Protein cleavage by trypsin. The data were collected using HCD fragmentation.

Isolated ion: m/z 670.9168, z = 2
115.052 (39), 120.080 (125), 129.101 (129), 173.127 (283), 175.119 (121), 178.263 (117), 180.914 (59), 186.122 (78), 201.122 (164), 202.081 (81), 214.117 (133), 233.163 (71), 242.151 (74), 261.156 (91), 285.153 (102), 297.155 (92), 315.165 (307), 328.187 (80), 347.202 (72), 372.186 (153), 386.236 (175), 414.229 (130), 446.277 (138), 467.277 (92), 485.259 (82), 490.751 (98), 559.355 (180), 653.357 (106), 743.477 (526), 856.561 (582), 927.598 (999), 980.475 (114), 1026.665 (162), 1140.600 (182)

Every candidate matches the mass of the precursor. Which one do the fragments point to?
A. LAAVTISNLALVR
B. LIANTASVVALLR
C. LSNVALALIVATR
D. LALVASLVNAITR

The answer is LSNVALALIVATR, option C. Count of matched b and y ions: 1 for A, 1 for B, 11 for C and 1 for D.

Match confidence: 0.99
Labelled peaks: y1 175.119; y3 347.202; y4 446.277; y5 559.355; y7 743.477; y8 856.561; y9 927.598; y10 1026.665; b2 201.122; b3 315.165; b4 414.229; b3-H2O 297.155; a2 173.127; a4 386.236; internal-NV-CO 186.122; internal-SN 202.081; internal-NV 214.117; internal-NVA 285.153; internal-SNVA 372.186